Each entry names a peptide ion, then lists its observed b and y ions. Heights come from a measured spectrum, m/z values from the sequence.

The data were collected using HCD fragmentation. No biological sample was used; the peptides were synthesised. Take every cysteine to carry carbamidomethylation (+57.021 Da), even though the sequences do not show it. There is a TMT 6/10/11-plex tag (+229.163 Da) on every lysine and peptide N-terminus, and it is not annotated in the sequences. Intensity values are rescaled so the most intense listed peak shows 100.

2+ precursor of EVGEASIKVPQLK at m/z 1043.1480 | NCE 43
359.213 100 b1
376.276 55 y1
458.281 29 b2
489.360 33 y2
515.303 21 b3
585.902 1 y6++
636.882 28 b8++
642.444 2 y7++
644.345 51 b4
686.416 8 b9++
714.471 94 y4
802.414 56 b6
813.540 10 y5
915.498 18 b7
1170.797 2 y6
1272.756 21 b8
1371.825 4 b9

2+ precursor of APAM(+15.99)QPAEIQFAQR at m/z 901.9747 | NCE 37
175.119 27 y1
301.207 100 b1
303.178 5 y2
374.215 7 y3
398.260 7 b2
469.297 19 b3
521.283 12 y4
530.283 4 y9++
616.333 6 b4
649.342 11 y5
744.391 11 b5
762.426 27 y6
891.468 7 y7
912.481 1 b7
962.505 7 y8
1041.524 6 b8
1059.558 68 y9
1154.608 2 b9
1187.617 12 y10
1282.666 1 b10
1502.742 3 y13

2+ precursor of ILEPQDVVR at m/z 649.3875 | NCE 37
175.119 56 y1
274.187 7 y2
343.254 49 b1
373.256 73 y3
456.338 33 b2
488.283 5 y4
585.381 100 b3
616.341 2 y5
713.394 82 y6
810.492 7 b5
842.437 14 y7
925.519 59 b6
955.521 46 y8
1024.588 13 b7
1123.656 10 b8

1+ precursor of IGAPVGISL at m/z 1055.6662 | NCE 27
219.134 2 y2
343.254 26 b1
389.239 1 y4
400.276 13 b2
471.313 100 b3
568.366 7 b4
585.361 40 y6
656.398 5 y7
667.434 44 b5
713.419 7 y8
724.456 28 b6
837.540 66 b7
924.572 24 b8

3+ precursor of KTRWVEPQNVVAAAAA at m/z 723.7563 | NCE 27
161.092 45 y2
232.129 15 y3
303.166 10 y4
374.203 5 y5
629.887 20 b6++
742.443 10 b8++
799.464 60 b9++
848.999 100 b10++
898.533 75 b11++
934.051 75 b12++
969.570 70 b13++
1005.088 50 b14++

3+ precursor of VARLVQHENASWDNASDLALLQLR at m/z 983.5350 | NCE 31
175.119 16 y1
288.203 4 y2
329.239 4 b1
384.768 2 b5++
416.262 13 y3
448.798 9 b6++
517.327 23 b7++
529.346 15 y4
581.848 49 b8++
638.870 49 b9++
642.430 14 y5
674.388 63 b10++
713.467 19 y6
717.904 59 b11++
768.529 9 b5
810.944 23 b12++
826.551 50 y7
868.458 100 b13++
896.588 15 b6
925.479 50 b14++
941.578 20 y8
960.997 42 b15++
1004.514 13 b16++
1027.009 9 y18++
1028.610 48 y9
1033.647 9 b7
1062.027 68 b17++
1099.647 24 y10
1118.569 15 b18++
1154.088 18 b19++
1162.689 9 b8
1210.630 13 b20++
1213.690 69 y11
1267.172 8 b21++
1310.683 9 y23++
1328.717 43 y12
1331.201 5 b22++
1387.743 6 b23++
1514.796 19 y13
1601.828 18 y14
1672.865 5 y15
1786.908 8 y16

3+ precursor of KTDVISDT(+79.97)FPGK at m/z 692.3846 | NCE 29
265.679 21 y3++
294.218 2 b1++
339.213 6 y4++
376.276 16 y1
402.255 54 b3++
433.297 11 y2
451.789 20 b4++
508.331 39 b5++
530.350 100 y3
551.847 12 b6++
587.428 2 b1
609.361 80 b7++
677.418 37 y4
699.868 5 b8++
773.402 5 b9++
858.432 3 y5
902.571 5 b4
1015.655 4 b5
1060.491 3 y7
1217.714 3 b7